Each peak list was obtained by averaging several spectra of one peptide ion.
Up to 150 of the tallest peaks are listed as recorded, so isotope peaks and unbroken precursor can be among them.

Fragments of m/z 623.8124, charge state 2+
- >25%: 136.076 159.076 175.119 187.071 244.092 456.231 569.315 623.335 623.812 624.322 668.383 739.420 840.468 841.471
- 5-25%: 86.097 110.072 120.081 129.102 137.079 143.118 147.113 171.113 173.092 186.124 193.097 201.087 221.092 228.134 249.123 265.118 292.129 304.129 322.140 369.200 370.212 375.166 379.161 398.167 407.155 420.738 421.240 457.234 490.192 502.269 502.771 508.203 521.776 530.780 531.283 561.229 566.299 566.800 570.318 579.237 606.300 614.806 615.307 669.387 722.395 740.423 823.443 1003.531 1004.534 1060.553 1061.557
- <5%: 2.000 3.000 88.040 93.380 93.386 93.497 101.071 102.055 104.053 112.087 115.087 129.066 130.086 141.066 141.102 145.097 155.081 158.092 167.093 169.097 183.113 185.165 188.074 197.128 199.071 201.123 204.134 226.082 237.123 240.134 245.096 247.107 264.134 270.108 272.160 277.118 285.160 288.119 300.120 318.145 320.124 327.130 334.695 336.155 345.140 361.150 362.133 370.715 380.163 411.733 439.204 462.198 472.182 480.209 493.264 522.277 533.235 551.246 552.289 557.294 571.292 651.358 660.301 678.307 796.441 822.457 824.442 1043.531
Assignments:
m/z 175.12: y1 +R
m/z 369.20: y2 +H[+57.0215]
m/z 456.23: y3 +S
m/z 569.32: y4 +I
m/z 668.38: y5 +V
m/z 334.70: y5^2+
m/z 739.42: y6 +A
m/z 370.21: y6^2+
m/z 840.47: y7 +T
m/z 420.74: y7^2+
m/z 1003.53: y8 +Y
m/z 502.27: y8^2+
m/z 1060.55: y9 +G
m/z 530.78: y9^2+
m/z 566.30: y10^2+ +A
m/z 187.07: b2 +DA
m/z 244.09: b3 +G
m/z 407.16: b4 +Y
m/z 508.20: b5 +T
m/z 579.24: b6 +A
m/z 678.31: b7 +V
m/z 158.09: y1-17
m/z 439.20: y3-17
m/z 552.29: y4-17
m/z 651.36: y5-17
m/z 722.40: y6-17
m/z 822.46: y7-18
m/z 823.44: y7-17
m/z 411.73: y7-18^2+
m/z 493.26: y8-18^2+
m/z 1043.53: y9-17
m/z 521.78: y9-18^2+
m/z 557.29: y10-18^2+
m/z 226.08: b3-18
m/z 490.19: b5-18
m/z 561.23: b6-18
m/z 660.30: b7-18
m/z 88.04: a1
m/z 159.08: a2
m/z 379.16: a4
m/z 480.21: a5
m/z 551.25: a6
m/z 614.81: parent-18^2+
m/z 623.81: parent^2+
m/z 101.07: internal AG-28
m/z 129.07: internal AG
m/z 143.12: internal AV-28
m/z 145.10: internal TA-28
m/z 155.08: internal TA-18
m/z 171.11: internal AV
m/z 173.09: internal TA
m/z 183.11: internal IS-18
m/z 193.10: internal GY-28
m/z 201.12: internal IS
m/z 221.09: internal GY
m/z 237.12: internal YT-28
m/z 247.11: internal YT-18
m/z 265.12: internal YT
m/z 272.16: internal TAV
m/z 292.13: internal AGY
m/z 304.13: internal GYT-18
m/z 318.15: internal YTA-18
m/z 322.14: internal GYT
m/z 336.16: internal YTA
m/z 86.10: imm. L/I
m/z 110.07: imm. H
m/z 112.09: imm. R-17
m/z 136.08: imm. Y
m/z 137.08: imm. Y isotope
m/z 188.07: b2 isotope
m/z 245.10: b3 isotope
m/z 370.72: y6^2+ isotope
m/z 380.16: a4 isotope
m/z 421.24: y7^2+ isotope
m/z 457.23: y3 isotope
m/z 502.77: y8^2+ isotope
m/z 522.28: y9-18^2+ isotope
m/z 531.28: y9^2+ isotope
m/z 566.80: y10^2+ isotope
m/z 570.32: y4 isotope
m/z 615.31: parent-18^2+ isotope
m/z 624.32: parent^2+ isotope
m/z 669.39: y5 isotope
m/z 740.42: y6 isotope
m/z 824.44: y7-17 isotope
m/z 841.47: y7 isotope
m/z 1004.53: y8 isotope
m/z 1061.56: y9 isotope
Matches:
  DAGYTAVISH[+57.0215]R	99%
Modifications: carbamidomethylation on H10; Elemental formula: C53H83N17O18; Source protein: Enolase (eno, P0A6P9); Location: 361-371; Taxon: Escherichia coli; Residues the ladder does not order: none

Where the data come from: Biological source: Escherichia coli. Fragment ions were generated by HCD.